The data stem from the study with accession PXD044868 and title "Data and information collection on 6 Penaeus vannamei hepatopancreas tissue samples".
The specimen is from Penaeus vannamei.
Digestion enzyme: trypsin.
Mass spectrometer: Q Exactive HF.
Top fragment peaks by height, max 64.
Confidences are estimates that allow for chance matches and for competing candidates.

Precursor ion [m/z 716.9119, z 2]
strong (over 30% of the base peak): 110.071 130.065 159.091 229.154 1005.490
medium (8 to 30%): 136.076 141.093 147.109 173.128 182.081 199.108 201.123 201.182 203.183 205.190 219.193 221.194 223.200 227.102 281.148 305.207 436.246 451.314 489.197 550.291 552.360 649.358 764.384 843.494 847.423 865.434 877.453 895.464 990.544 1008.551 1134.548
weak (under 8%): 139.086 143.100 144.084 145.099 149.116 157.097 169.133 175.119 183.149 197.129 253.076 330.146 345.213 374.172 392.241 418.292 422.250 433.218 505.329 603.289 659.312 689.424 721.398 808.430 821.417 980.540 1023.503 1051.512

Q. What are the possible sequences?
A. [iTRAQ8plex]-SISESSLPVPL - 0.99

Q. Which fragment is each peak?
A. 229.154 is y(2)+, 392.241 is b(1)+, 505.329 is b(2)+, 721.398 is b(4)+, 808.430 is b(5)+, 877.453 is b(6)-H2O+, 895.464 is b(6)+, 990.544 is b(7)-H2O+, 1008.551 is b(7)+

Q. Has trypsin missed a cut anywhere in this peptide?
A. Missed sites: 0.

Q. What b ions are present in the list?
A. b1, b2, b4, b5, b6 and b7.

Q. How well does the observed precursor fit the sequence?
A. The error is -2.5 ppm, given a calculated m/z of 716.9137.

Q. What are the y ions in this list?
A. y2.